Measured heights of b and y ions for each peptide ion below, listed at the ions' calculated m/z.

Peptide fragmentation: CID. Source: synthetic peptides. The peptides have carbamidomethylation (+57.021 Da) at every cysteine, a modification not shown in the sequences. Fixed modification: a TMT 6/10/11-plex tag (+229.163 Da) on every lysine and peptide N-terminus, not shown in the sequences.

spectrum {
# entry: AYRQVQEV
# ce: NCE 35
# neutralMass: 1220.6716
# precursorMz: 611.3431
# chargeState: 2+
peak_mz | Abund [%] | Annotation
301.207 | 5 | b1
374.719 | 5 | b4++
375.187 | 7 | y3
424.253 | 7 | b5++
461.243 | 7 | y7++
464.271 | 7 | b2
474.256 | 12 | y4
488.282 | 34 | b6++
552.804 | 100 | b7++
602.314 | 78 | y5
620.372 | 5 | b3
758.416 | 2 | y6
847.499 | 7 | b5
921.479 | 10 | y7
975.557 | 7 | b6
}

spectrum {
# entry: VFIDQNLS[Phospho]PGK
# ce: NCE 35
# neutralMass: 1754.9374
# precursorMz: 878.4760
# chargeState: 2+
peak_mz | Abund [%] | Annotation
329.239 | 6 | b1
376.276 | 18 | y1
433.297 | 6 | y2
476.307 | 7 | b2
526.771 | 1 | y7++
530.350 | 100 | y3
589.391 | 9 | b3
640.826 | 1 | y9++
697.348 | 5 | y4
704.418 | 63 | b4
714.360 | 3 | y10++
810.432 | 6 | y5
832.477 | 14 | b5
924.475 | 5 | y6
946.520 | 9 | b6
1052.534 | 2 | y7
1059.604 | 10 | b7
1167.561 | 4 | y8
1226.602 | 3 | b8
1280.645 | 1 | y9
1323.655 | 1 | b9
1380.676 | 5 | b10
1427.713 | 3 | y10
}

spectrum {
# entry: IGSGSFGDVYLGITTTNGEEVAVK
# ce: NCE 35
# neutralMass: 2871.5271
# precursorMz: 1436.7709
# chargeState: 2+
peak_mz | Abund [%] | Annotation
475.344 | 8 | y2
487.308 | 1 | b3
544.329 | 4 | b4
546.381 | 13 | y3
631.361 | 5 | b5
645.450 | 13 | y4
774.492 | 8 | y5
778.430 | 5 | b6
835.451 | 4 | b7
903.535 | 3 | y6
950.478 | 100 | b8
960.556 | 12 | y7
962.035 | 1 | y16++
1048.060 | 1 | y18++
1049.547 | 30 | b9
1074.599 | 10 | y8
1175.647 | 15 | y9
1212.610 | 36 | b10
1276.695 | 14 | y10
1325.694 | 46 | b11
1377.742 | 50 | y11
1382.715 | 22 | b12
1490.826 | 8 | y12
1495.799 | 29 | b13
1547.848 | 41 | y13
1596.847 | 6 | b14
1660.932 | 19 | y14
1697.895 | 2 | b15
1798.943 | 2 | b16
1823.995 | 21 | y15
1912.985 | 7 | b17
1923.064 | 34 | y16
1970.007 | 2 | b18
}

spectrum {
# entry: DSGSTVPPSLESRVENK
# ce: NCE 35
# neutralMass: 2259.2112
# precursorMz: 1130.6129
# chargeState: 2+
peak_mz | Abund [%] | Annotation
345.197 | 3 | b1
376.276 | 1 | y1
432.229 | 2 | b2
489.251 | 3 | b3
490.319 | 5 | y2
576.283 | 5 | b4
619.361 | 2 | y3
677.330 | 24 | b5
718.430 | 2 | y4
742.917 | 23 | y11++
771.902 | 1 | b13++
776.399 | 37 | b6
792.451 | 2 | y12++
842.975 | 2 | y13++
873.452 | 2 | b7
874.531 | 1 | y5
885.957 | 4 | b15++
886.491 | 3 | y14++
915.002 | 2 | y15++
942.979 | 6 | b16++
958.518 | 100 | y16++
961.563 | 17 | y6
1090.605 | 3 | y7
1203.689 | 2 | y8
1290.721 | 5 | y9
1299.663 | 7 | b11
1387.774 | 8 | y10
1484.827 | 99 | y11
1542.796 | 2 | b13
1583.895 | 5 | y12
1684.943 | 2 | y13
1770.907 | 5 | b15
1771.975 | 3 | y14
1828.997 | 1 | y15
1884.950 | 2 | b16
1916.029 | 5 | y16
}

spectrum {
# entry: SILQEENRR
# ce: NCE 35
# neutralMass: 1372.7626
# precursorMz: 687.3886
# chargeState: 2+
peak_mz | Abund [%] | Annotation
317.202 | 7 | b1
331.220 | 2 | y2
430.286 | 15 | b2
445.263 | 15 | y3
472.749 | 2 | y7++
529.291 | 10 | y8++
543.370 | 15 | b3
574.306 | 15 | y4
600.333 | 59 | b8++
671.429 | 34 | b4
703.348 | 2 | y5
800.472 | 39 | b5
831.407 | 5 | y6
929.514 | 44 | b6
944.491 | 7 | y7
1043.557 | 12 | b7
1057.575 | 2 | y8
1199.658 | 100 | b8
}